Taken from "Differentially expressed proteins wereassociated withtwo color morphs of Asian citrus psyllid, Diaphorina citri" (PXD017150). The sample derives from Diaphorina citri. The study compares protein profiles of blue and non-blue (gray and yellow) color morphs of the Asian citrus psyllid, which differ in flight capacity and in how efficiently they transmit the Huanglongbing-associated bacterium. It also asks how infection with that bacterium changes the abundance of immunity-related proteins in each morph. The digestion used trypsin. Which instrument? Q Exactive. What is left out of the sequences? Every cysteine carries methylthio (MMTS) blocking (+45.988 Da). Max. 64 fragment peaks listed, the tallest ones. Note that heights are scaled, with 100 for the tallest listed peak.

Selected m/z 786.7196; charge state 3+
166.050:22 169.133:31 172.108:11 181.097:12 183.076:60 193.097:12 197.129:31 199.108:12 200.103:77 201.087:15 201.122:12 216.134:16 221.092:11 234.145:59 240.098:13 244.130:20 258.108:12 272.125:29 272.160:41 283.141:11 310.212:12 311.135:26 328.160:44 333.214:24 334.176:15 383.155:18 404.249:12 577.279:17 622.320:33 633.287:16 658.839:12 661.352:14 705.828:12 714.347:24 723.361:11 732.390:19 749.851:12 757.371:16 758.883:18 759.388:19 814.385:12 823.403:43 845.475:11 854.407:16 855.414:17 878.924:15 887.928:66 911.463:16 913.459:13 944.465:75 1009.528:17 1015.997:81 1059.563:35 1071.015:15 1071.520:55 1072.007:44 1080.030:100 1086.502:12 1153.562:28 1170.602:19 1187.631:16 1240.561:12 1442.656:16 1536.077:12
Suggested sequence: AQQE[+14.0157]LEEAEERADLAEQAVSK, 90%
Calculated mass: 2357.1347 Da; Error: +1.0 ppm; Explained intensity: 64%; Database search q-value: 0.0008; Protein's organism: Diaphorina citri; Neutral mass: 2357.137 Da
Fragment matches:
166.050 22 ?
169.133 31 ?
172.108 11 a2
181.097 12 ?
183.076 60 b2-17
193.097 12 ?
197.129 31 ?
199.108 12 ?
200.103 77 b2
201.087 15 internal EA
201.122 12 ?
216.134 16 y2-18
221.092 11 ?
234.145 59 y2
240.098 13 internal EQ-18
244.130 20 internal QE[+14.0157]-28
258.108 12 internal EQ
272.125 29 internal QE[+14.0157]
272.160 41 ?
283.141 11 ?
310.212 12 ?
311.135 26 b3-17
328.160 44 b3
333.214 24 y3
334.176 15 ?
383.155 18 ?
404.249 12 y4
577.279 17 ?
622.320 33 ?
633.287 16 ?
658.839 12 y12^2+
661.352 14 y6
705.828 12 ?
714.347 24 y13-18^2+
723.361 11 y13^2+
732.390 19 y7
749.851 12 ?
757.371 16 ?
758.883 18 y14^2+
759.388 19 y14^2+ isotope
814.385 12 y15-18^2+
823.403 43 y15^2+
845.475 11 y8
854.407 16 ?
855.414 17 ?
878.924 15 y16-18^2+
887.928 66 y16^2+
911.463 16 ?
913.459 13 ?
944.465 75 y17^2+
1009.528 17 ?
1015.997 81 y18^2+
1059.563 35 ?
1071.015 15 y19-18^2+
1071.520 55 y19-17^2+
1072.007 44 ?
1080.030 100 y19^2+
1086.502 12 ?
1153.562 28 ?
1170.602 19 y11-17
1187.631 16 y11
1240.561 12 ?
1442.656 16 ?
1536.077 12 ?